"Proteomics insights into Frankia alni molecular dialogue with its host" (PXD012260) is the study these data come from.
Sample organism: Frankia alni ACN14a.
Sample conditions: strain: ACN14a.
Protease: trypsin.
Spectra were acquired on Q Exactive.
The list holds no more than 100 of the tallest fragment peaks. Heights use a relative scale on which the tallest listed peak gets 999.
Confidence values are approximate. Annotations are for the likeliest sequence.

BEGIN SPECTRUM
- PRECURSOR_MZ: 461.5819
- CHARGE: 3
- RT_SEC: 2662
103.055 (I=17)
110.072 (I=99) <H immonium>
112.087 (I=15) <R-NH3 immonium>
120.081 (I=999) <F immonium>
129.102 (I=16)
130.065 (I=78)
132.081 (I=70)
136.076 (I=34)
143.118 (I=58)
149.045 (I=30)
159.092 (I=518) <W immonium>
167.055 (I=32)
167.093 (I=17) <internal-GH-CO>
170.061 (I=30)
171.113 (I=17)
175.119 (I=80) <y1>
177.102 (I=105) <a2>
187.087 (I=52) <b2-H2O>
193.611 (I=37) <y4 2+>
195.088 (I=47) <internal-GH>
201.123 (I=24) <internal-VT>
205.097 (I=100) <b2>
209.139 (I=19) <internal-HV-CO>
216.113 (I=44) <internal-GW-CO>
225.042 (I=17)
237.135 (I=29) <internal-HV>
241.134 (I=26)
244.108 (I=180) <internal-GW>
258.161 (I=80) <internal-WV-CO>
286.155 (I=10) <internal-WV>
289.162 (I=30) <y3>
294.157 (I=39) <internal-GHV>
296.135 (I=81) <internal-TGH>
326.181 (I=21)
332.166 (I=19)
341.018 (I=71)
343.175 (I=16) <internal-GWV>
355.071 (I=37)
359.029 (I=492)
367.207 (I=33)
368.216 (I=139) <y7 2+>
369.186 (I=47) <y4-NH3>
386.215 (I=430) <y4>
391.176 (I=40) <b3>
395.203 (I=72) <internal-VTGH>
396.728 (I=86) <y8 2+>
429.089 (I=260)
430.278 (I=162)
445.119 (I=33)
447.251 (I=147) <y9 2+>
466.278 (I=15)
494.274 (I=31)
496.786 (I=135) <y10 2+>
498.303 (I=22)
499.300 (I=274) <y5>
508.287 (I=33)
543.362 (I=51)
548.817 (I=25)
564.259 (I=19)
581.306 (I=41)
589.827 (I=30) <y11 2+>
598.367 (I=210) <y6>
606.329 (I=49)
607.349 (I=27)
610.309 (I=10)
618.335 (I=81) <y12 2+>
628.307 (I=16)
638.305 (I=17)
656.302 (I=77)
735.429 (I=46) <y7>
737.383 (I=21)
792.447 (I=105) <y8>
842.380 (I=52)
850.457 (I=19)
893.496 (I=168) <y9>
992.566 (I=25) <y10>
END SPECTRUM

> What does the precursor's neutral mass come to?
1381.724 Da, i.e. (m/z − 1.00728) × 3.

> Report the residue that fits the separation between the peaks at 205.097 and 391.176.
They sit 186.079 apart, and that matches tryptophan (W) (residue mass 186.079).

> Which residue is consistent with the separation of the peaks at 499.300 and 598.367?
The gap equals 99.067 and corresponds to valine (V), which has a residue mass of 99.068.

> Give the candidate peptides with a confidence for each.
FGWVTGHVLPGGR [99%]

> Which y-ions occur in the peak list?
y1, y3, y4, y5, y6, y7, y8, y9, y10, y11 and y12.

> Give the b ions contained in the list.
b2 and b3.